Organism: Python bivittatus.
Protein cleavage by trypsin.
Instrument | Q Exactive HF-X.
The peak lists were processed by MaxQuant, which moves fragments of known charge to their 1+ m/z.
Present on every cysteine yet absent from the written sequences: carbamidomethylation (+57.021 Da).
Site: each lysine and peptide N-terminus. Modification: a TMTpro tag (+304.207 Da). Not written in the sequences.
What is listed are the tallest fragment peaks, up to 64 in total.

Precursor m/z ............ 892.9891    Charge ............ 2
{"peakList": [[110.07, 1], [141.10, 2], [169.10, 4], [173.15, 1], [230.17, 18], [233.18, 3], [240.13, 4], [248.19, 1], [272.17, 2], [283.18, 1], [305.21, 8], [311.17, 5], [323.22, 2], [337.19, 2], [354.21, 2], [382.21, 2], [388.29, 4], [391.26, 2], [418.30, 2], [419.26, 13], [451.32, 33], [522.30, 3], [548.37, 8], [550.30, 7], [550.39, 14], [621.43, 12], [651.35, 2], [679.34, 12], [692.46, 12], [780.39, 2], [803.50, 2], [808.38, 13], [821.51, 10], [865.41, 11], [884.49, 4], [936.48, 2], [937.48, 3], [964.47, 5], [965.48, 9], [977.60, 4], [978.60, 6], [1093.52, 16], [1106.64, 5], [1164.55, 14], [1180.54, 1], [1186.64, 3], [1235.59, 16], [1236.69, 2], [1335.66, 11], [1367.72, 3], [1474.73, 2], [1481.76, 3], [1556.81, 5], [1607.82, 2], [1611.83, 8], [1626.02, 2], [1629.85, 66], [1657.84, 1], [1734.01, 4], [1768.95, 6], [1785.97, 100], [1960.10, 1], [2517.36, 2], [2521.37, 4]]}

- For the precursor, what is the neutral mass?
  Result 1783.964 Da; calc: (m/z − 1.00728) × 2.

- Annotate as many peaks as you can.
  305.21 = whole tag; 391.26 = a1+; 419.26 = b1+; 451.32 = y1+; 522.30 = a2+; 550.30 = b2+; 550.39 = y2+; 621.43 = y3+; 651.35 = a3+; 679.34 = b3+; 692.46 = y4+; 780.39 = a4+; 803.50 = y5-H2O+; 808.38 = b4+; 821.51 = y5+; 865.41 = b5+; 936.48 = a6+; 964.47 = b6+; 977.60 = y7+; 1093.52 = b7+; 1106.64 = y8+; 1164.55 = b8+; 1235.59 = b9+

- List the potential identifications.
  NMEEGVEAAVK (secure)

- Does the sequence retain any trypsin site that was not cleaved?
  No missed sites.